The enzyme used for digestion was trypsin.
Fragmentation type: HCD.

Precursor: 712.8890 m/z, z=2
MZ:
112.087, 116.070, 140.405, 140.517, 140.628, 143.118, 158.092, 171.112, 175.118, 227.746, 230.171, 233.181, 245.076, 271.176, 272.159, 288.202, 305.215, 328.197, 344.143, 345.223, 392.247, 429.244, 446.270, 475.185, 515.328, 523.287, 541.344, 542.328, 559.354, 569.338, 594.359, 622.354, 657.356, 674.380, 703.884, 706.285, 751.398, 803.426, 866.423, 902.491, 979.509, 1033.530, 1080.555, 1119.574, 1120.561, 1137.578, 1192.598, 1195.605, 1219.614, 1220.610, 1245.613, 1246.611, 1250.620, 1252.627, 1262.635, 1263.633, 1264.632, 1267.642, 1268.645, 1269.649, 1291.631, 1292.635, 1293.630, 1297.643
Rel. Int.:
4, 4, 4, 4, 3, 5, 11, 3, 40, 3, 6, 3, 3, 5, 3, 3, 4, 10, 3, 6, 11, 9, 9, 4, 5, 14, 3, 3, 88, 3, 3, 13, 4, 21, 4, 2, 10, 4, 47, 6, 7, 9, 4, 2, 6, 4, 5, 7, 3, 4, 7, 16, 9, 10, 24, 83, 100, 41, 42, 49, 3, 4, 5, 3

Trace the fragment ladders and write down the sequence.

The 2+ precursor ion, m/z 712.8890, has neutral mass 1423.763 Da.

y series, C-terminal residue first, counted from water plus a proton (19.018):
y1 175.118: +156.100 = R
y2 288.202: +113.084 = L/I
y3 345.223: +57.021 = G
y4 446.270: +101.047 = T
y5 559.354: +113.084 = L/I
y6 674.380: +115.026 = D
y7 803.426: +129.046 = E
y8 902.491: +99.065 = V
y9 1033.530: +131.039 = M
Subtracting the last y ion from MH+: 391.24 = S with the terminal +304.21

b series from the N-terminal end, starting value H+ (1.007):
b1 392.247: +391.240 = S with the terminal +304.21
b2 523.287: +131.040 = M
b3 622.354: +99.067 = V
b4 751.398: +129.044 = E
b5 866.423: +115.025 = D
b6 979.509: +113.086 = L/I
b7 1080.555: +101.046 = T
b8 1137.578: +57.023 = G
The last b ion falls 269.18 short of MH+ minus water, which corresponds to a mass that would fit L/I + R

The match is the peptide [TMTpro]-SMVEDITGLR. Its calculated mass is 1423.767 Da. These steps cannot tell L from I.

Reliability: 0.99
Marked peaks: {"559.354": "y5", "866.423": "b5", "175.118": "y1", "674.380": "y6", "523.287": "b2", "622.354": "b3", "392.247": "b1", "158.092": "y1-NH3", "751.398": "b4", "328.197": "y3-NH3", "429.244": "y4-NH3", "446.270": "y4", "1033.530": "y9", "979.509": "b6", "345.223": "y3", "902.491": "y8", "271.176": "y2-NH3", "143.118": "internal GL-CO", "657.356": "y6-NH3", "803.426": "y7", "305.215": "whole tag", "475.185": "internal MVED", "1080.555": "b7", "703.884": "precursor-H2O++", "1137.578": "b8", "112.087": "imm. R-NH3", "594.359": "a3", "542.328": "y5-NH3", "344.143": "internal VED", "171.112": "internal GL", "288.202": "y2", "541.344": "y5-H2O", "245.076": "internal ED", "272.159": "internal ITG", "1119.574": "b8-H2O"}